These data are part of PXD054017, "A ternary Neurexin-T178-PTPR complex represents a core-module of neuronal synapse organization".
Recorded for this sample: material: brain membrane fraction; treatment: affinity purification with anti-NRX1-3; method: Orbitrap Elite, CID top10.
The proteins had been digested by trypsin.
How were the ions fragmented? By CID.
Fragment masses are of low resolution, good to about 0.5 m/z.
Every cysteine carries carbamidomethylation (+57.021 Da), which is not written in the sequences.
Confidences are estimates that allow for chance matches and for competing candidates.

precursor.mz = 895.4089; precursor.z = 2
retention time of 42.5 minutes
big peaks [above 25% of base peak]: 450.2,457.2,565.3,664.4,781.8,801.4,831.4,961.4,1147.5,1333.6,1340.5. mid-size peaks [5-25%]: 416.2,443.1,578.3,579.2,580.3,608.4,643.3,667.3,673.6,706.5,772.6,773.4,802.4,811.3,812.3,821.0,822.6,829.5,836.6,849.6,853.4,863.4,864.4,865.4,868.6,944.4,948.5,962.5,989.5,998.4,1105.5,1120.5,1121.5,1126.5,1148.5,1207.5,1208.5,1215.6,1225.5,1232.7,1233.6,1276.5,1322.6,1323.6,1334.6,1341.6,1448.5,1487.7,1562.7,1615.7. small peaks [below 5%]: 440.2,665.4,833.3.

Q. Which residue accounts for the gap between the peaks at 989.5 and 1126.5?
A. The observed gap, 137.0, agrees with the residue mass of histidine (H), 137.1.

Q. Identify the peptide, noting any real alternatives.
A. KVNDGEWCHVDFQR
How sure: 99%

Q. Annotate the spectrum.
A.
* 440.2 = b4-NH3
* 450.2 = y3
* 457.2 = b4
* 565.3 = y4
* 643.3 = b6
* 664.4 = y5
* 665.4 = y5 isotope
* 667.3 = y10^2+
* 781.8 = y12^2+
* 801.4 = y6
* 802.4 = y6 isotope
* 811.3 = b7-H2O
* 829.5 = b7
* 831.4 = y13^2+
* 944.4 = y7-NH3
* 961.4 = y7
* 962.5 = y7 isotope
* 989.5 = b8
* 1126.5 = b9
* 1147.5 = y8
* 1148.5 = y8 isotope
* 1207.5 = b10-H2O
* 1225.5 = b10
* 1276.5 = y9
* 1322.6 = b11-H2O
* 1333.6 = y10
* 1334.6 = y10 isotope
* 1340.5 = b11
* 1341.6 = b11 isotope
* 1448.5 = y11
* 1487.7 = b12
* 1562.7 = y12
* 1615.7 = b13

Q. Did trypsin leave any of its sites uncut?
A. 1 skipped, after K1.

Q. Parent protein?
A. Neurexin-2 (Nrxn2, E9Q7X7, Mus musculus), residues 582 to 595; number of other genes with the same peptide: 3.

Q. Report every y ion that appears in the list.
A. y3, y4, y5, y6, y7, y8, y9, y10, y11, y12 and y13.

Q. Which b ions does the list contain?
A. b4, b6, b7, b8, b9, b10, b11, b12 and b13.